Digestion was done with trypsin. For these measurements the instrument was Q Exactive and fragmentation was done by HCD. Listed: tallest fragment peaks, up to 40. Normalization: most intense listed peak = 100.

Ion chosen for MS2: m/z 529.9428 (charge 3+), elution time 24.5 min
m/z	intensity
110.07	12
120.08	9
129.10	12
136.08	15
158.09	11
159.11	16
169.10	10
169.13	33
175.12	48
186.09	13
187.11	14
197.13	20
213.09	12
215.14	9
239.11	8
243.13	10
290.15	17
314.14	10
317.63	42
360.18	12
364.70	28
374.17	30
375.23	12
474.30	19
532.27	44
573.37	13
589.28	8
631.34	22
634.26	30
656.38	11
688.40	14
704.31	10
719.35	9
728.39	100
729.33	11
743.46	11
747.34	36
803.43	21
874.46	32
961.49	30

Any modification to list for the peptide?
None.

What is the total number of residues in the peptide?
Number of residues: 13.

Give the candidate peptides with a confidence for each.
HTHEELIPVLEDR - almost certain

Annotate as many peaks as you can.
110.07 is H immonium, 158.09 is y1-NH3+, 169.13 is int. PV-CO, 175.12 is y1+, 197.13 is int. PV, 215.14 is int. EL-CO, 239.11 is b2+, 243.13 is int. EL, 290.15 is y2+, 317.63 is b5++, 364.70 is y6++, 374.17 is b6++, 532.27 is y4+, 631.34 is y5+, 634.26 is b5+, 719.35 is a6+, 728.39 is y6+, 729.33 is b6-H2O+, 747.34 is b6+

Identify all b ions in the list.
b2, b5 and b6.